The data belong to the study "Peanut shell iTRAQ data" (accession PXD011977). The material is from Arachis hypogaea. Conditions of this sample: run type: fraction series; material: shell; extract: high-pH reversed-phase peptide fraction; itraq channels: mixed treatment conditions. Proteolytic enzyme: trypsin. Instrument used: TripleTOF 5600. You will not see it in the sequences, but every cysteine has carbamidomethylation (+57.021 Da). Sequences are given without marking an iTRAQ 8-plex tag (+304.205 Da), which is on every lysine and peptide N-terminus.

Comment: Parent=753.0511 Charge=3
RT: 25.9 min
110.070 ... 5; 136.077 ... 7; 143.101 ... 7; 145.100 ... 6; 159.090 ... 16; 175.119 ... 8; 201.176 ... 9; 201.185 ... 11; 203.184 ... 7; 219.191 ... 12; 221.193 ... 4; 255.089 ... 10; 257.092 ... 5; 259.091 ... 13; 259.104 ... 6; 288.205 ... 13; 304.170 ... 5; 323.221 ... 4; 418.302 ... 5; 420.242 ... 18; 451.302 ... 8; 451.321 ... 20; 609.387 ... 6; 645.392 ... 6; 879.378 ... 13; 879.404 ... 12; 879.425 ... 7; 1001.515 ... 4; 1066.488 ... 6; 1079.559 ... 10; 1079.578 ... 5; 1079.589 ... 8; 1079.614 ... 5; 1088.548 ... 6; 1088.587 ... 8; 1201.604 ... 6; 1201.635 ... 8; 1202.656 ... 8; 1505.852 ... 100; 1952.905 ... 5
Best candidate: N(+0.98)GETGDWIGTFEGHK (90%)
Molecular formula: C86[13C]14H149N25[15N]2O32; Precursor mass error: +1.9 ppm; Bonds covered: 4 of 14; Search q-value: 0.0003; Measured neutral mass: 2256.131 Da; Order not shown by the fragments: G2-D6, W7-I8, G9-H14
Peak assignments: 451.321 = y1 | 420.242 = b1 | 159.090 = imm(W) | 879.404 = b6 | 110.070 = imm(H) | 1079.578 = y7